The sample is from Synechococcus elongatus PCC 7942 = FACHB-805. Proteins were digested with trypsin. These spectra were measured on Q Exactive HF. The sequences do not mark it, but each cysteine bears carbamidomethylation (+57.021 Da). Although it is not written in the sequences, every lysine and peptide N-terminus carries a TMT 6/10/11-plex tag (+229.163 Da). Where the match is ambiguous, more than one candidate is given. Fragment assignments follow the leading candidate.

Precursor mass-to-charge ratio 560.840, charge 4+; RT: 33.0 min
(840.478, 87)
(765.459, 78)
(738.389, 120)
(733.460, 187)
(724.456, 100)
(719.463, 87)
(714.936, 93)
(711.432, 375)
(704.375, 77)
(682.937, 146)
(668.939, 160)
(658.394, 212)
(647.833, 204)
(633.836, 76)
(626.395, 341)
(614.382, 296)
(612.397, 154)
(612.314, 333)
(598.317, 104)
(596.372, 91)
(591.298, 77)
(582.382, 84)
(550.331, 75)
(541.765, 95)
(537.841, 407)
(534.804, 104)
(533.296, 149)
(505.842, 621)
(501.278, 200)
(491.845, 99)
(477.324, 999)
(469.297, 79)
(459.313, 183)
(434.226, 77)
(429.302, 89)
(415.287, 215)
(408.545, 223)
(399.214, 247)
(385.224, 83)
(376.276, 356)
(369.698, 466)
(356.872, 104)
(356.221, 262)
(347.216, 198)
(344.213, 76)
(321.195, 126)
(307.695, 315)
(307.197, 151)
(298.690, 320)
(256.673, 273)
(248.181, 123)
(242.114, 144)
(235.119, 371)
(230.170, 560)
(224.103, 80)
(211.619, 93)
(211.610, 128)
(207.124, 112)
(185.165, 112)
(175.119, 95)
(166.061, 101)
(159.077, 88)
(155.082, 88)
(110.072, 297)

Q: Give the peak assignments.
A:
110.072 imm. H
224.103 int(PGS-H2O)
230.170 intact tag
242.114 int(PGS)
298.690 y3-H2O^2+
307.695 y3^2+
347.216 y4-H2O^2+
356.221 y4^2+
376.276 y1
434.226 b2
459.313 y2-H2O
469.297 b3-CH4SO
477.324 y2
533.296 b3
537.841 b6^2+
582.382 b4-CH4SO
596.372 y3-H2O
614.382 y3
658.394 b9^2+
711.432 y4
714.936 b10^2+
765.459 b11^2+

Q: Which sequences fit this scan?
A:
1. GM(+15.99)VLAKPGSITPHTK (prob. 99%)

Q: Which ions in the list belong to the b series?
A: b2, b3, b6, b9, b10 and b11.

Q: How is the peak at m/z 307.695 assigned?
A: The peak at m/z 307.695 is assigned to y3^2+, which represents the last 3 residues (HTK), charge 2+.

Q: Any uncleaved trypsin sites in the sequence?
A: None were missed.

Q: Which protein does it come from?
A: Elongation factor Tu (tuf, P33171), residues 300 to 314.